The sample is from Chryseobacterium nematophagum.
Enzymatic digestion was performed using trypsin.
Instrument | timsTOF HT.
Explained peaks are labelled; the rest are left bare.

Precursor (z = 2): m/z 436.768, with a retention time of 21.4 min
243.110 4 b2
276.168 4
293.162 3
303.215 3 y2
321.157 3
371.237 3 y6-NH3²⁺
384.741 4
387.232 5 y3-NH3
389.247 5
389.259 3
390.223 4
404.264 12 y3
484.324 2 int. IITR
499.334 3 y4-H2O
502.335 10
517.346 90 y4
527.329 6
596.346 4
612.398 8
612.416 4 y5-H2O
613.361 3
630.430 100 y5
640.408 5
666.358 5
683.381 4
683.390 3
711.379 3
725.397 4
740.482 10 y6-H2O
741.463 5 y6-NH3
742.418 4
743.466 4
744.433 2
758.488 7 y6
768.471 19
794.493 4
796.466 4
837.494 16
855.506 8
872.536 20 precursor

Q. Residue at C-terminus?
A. Lysine, i.e. K.

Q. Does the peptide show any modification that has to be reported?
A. No, nothing to report.

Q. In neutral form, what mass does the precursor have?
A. Computed: 871.521 Da. Method: (m/z − 1.00728) × 2.

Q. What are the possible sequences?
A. NQIITRK
Assignment confidence: 85%
Other possibilities: NQLITRK, probability 10%
The I/L forms fit the peaks equally well.

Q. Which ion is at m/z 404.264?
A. The peak at m/z 404.264 is y3: the last 3 residues (TRK), charge 1+.

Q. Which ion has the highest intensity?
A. The peak at m/z 630.430 is the ion y5, which here means the last 5 residues (IITRK), charge 1+.